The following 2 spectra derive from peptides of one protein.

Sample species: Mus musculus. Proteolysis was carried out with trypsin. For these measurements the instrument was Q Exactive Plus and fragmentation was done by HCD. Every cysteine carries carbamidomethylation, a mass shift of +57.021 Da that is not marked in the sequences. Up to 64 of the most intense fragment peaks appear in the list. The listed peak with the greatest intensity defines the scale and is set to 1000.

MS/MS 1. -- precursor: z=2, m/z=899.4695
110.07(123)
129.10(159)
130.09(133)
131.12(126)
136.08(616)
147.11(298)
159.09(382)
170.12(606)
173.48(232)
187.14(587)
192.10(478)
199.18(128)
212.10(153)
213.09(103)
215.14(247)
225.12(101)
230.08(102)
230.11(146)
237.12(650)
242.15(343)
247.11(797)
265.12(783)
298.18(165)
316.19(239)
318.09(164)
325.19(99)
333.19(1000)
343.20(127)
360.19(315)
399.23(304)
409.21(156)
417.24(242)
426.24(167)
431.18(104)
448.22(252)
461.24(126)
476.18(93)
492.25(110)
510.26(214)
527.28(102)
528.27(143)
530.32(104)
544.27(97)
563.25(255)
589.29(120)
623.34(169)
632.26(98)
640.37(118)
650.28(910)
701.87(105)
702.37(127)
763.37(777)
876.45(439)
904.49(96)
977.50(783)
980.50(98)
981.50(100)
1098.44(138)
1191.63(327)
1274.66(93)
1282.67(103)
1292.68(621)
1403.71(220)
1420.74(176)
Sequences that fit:
1) YTIQTK[hydroxyisobutyryl]TILSDDWK (90%)
Identified fragments:
- y_2, 333.19
- y_5, 650.28
- b_2-H2O, 247.11
- b_2, 265.12
- y_8, 977.50
- y_6, 763.37
- a_2, 237.12
- y_10, 1292.68
- immonium Y, 136.08
- int TI-CO, 187.14
- y_7, 876.45
- immonium W, 159.09
- int IQ, 242.15
- y_9, 1191.63
- b_3-H2O, 360.19
- int TK[hydroxyisobutyryl]T-H2O, 399.23
- y_1, 147.11
- y_4, 563.25
- y_3, 448.22
- int TI, 215.14
- int TK[hydroxyisobutyryl]T, 417.24
- y_11-NH3, 1403.71
- y_11, 1420.74
- int SDD, 318.09
- y_1-H2O, 129.10
- int QT-H2O, 212.10
- int QT, 230.11
- y_1-NH3, 130.09
- int TIQ, 343.20
- y_11-NH3++, 702.37
- y_11-H2O++, 701.87
- int LSDD, 431.18
- int TK[hydroxyisobutyryl]TI, 530.32
- int TIQ-H2O, 325.19
- y_5-H2O, 632.26
- b_7-H2O, 904.49
- y_10-H2O, 1274.66

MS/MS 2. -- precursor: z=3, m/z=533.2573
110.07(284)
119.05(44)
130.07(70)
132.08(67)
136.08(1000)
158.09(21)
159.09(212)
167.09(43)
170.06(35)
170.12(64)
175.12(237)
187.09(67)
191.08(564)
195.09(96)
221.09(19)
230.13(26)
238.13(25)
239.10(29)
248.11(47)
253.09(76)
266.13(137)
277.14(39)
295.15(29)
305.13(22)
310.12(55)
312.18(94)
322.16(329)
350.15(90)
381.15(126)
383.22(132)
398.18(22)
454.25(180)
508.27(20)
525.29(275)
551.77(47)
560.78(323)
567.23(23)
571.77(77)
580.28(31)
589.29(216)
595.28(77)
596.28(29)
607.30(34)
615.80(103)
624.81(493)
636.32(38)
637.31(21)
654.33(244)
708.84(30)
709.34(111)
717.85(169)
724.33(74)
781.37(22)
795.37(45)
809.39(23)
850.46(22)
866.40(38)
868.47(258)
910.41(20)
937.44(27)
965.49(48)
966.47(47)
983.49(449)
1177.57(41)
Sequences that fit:
1) YWAGHDK[hydroxyisobutyryl]EAAAHR (90%)
Identified fragments:
- immonium Y, 136.08
- y_11++, 624.81
- y_8, 983.49
- a_2, 322.16
- y_9++, 560.78
- immonium H, 110.07
- y_5, 525.29
- y_7, 868.47
- y_6, 654.33
- y_1, 175.12
- y_10++, 589.29
- immonium W, 159.09
- y_4, 454.25
- y_12++, 717.85
- int AGH, 266.13
- y_3, 383.22
- int AGHD, 381.15
- y_12-NH3++, 709.34
- y_11-H2O++, 615.80
- int GH, 195.09
- y_2, 312.18
- b_2, 350.15
- int HD, 253.09
- int GHD, 310.12
- y_8-H2O, 965.49
- y_8-NH3, 966.47
- y_9-H2O++, 551.77
- int GH-CO, 167.09
- y_10, 1177.57
- y_6-H2O, 636.32
- y_10-H2O++, 580.28
- y_12-H2O++, 708.84
- y_2-NH3, 295.15
- y_7-H2O, 850.46
- y_6-NH3, 637.31
- y_1-NH3, 158.09
- y_5-NH3, 508.27

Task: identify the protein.
Contactin-1 (Cntn1, P12960).

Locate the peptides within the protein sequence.
YTIQTKTILSDDWK (639-652), YWAGHDKEAAAHR (846-858).

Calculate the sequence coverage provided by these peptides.
Coverage 3% (27/1020 residues).